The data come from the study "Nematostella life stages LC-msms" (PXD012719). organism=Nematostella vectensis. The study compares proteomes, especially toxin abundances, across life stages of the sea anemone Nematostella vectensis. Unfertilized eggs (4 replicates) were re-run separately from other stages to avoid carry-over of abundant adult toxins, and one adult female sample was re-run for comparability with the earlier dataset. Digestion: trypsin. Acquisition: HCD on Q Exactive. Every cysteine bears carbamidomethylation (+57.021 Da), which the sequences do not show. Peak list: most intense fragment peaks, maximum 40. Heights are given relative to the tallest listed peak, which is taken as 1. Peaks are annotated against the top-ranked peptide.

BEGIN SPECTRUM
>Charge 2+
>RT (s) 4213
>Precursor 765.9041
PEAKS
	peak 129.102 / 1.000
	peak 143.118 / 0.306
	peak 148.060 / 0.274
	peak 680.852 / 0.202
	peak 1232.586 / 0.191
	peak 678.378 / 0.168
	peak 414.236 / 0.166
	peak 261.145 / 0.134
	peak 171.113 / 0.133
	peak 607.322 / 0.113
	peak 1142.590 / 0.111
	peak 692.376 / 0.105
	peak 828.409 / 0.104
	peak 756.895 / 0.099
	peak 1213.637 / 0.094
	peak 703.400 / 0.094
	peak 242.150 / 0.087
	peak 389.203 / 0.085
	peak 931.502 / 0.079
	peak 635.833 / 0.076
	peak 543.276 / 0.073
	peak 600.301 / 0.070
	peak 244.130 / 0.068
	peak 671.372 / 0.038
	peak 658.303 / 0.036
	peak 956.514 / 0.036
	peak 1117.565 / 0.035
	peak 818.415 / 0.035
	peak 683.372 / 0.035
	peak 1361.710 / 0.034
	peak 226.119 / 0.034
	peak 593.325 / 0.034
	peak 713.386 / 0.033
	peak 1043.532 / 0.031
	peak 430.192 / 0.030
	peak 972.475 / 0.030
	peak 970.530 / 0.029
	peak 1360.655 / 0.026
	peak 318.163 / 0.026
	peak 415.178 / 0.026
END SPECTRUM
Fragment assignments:
143.118 → a2
148.060 → y1
171.113 → b2
242.150 → int AGL
244.130 → int KD
261.145 → y2
318.163 → y3
389.203 → y4
414.236 → b4
415.178 → int DEGL
430.192 → int KDEG
543.276 → b5
600.301 → b6
607.322 → b12^2+
635.833 → b13^2+
680.852 → y13^2+
683.372 → b14-H2O^2+
692.376 → b14^2+
703.400 → y7
713.386 → b7
756.895 → prec-H2O^2+
818.415 → y8
828.409 → b8
931.502 → y9
956.514 → b9
970.530 → y10-H2O
1043.532 → b10
1117.565 → y11
1142.590 → b11
1213.637 → b12
1232.586 → y12
Rank 1: GIKDEGLDKSVAGLE
Confidence: 0.75
Alternative assignments: nothing close
Measured neutral mass: 1529.794 Da